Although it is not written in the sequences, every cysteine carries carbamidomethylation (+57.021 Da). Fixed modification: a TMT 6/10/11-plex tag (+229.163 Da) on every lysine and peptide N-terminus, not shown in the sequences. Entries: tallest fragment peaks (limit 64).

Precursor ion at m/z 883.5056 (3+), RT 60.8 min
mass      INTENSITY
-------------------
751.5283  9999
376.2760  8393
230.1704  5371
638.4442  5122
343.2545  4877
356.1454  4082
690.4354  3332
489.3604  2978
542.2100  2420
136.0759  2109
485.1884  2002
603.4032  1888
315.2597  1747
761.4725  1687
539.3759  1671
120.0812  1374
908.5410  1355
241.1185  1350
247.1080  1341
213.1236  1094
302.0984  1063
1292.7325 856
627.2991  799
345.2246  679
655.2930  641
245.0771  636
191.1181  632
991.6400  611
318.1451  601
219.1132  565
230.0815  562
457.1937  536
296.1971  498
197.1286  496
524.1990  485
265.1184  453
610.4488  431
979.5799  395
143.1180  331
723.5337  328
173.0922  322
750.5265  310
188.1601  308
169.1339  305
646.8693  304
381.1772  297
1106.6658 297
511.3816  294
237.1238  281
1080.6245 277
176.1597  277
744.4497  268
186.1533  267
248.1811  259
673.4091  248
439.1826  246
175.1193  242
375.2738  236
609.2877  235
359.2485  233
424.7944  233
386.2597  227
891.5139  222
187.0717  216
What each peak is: 120.0812 -> immonium F | 136.0759 -> immonium Y | 169.1339 -> internal PV-CO | 173.0922 -> internal TA | 187.0717 -> internal EG | 191.1181 -> internal AF-CO | 197.1286 -> internal PV | 213.1236 -> internal PE[+14.0157]-CO | 219.1132 -> internal AF | 230.1704 -> whole tag | 237.1238 -> internal YT-CO | 241.1185 -> internal PE[+14.0157] | 245.0771 -> internal DE | 247.1080 -> internal YT-H2O | 265.1184 -> internal YT | 296.1971 -> internal PVV | 302.0984 -> internal DEG | 315.2597 -> a1 | 343.2545 -> b1 | 356.1454 -> internal PE[+14.0157]D | 359.2485 -> y1-NH3 | 376.2760 -> y1 | 485.1884 -> internal PE[+14.0157]DE | 489.3604 -> y2 | 511.3816 -> a3 | 539.3759 -> b3 | 542.2100 -> internal PE[+14.0157]DEG | 603.4032 -> y3 | 610.4488 -> a4 | 638.4442 -> b4 | 655.2930 -> internal PE[+14.0157]DEGI | 673.4091 -> y4-NH3 | 690.4354 -> y4 | 723.5337 -> a5 | 744.4497 -> y5-NH3 | 751.5283 -> b5 | 761.4725 -> y5 | 891.5139 -> y6-NH3 | 908.5410 -> y6 | 979.5799 -> y7 | 991.6400 -> b7 | 1080.6245 -> y8 | 1106.6658 -> b8 | 1292.7325 -> b10
First choice: IPVVLPE[+14.0157]DEGIYTAFASNIK [0.90]
Chemical formula: C118[13C]8H200N24[15N]2O35
Precursor error: +2.7 ppm
Matched intensity: 91%
Bonds covered: 15 of 19
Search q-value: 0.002
Source protein: Titin (Ttn, A2ASS6)
Protein positions: 1353-1372
Order not shown by the fragments: P2-V3, P6-E7, E9-G10, I11-Y12

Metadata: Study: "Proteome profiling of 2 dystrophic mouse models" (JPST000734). The material is from Mus musculus. Recorded for this sample: strain: C57BL/6 background; material: tibialis anterior muscle; health: mixed: healthy and Duchenne muscular dystrophy models; time: 16 weeks of age; multiplexed genotypes: wild type, mdx, mdx52 (3 mice each); fraction: IEF fraction 45. Digestion: trypsin. Mass spectrometer: Q Exactive. Fragmentation method: HCD.